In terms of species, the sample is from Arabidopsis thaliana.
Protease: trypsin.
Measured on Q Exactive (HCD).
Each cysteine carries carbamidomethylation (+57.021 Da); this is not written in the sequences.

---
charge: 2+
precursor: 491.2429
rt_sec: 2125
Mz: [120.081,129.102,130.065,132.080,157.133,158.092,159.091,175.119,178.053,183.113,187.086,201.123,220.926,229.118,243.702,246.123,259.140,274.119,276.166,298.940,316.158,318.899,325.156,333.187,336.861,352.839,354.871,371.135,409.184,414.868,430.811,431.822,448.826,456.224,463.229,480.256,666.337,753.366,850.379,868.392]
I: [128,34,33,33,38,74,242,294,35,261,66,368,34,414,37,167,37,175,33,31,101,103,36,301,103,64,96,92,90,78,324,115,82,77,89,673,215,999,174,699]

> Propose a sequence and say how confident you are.
- IDSWFGTR 0.99

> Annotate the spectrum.
120.081 immonium F, 158.092 y1-NH3, 159.091 immonium W, 175.119 y1, 201.123 a2, 229.118 b2, 246.123 internal SW-CO, 259.140 y2-NH3, 274.119 internal SW, 276.166 y2, 316.158 y3-NH3, 325.156 y5-NH3++, 333.187 y3, 463.229 y4-NH3, 480.256 y4, 666.337 y5, 753.366 y6, 850.379 y7-H2O, 868.392 y7

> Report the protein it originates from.
Large ribosomal subunit protein uL6z/uL6y (RPL9B, P49209), residues 60 to 67 (not unique: other genes encoding it, 4).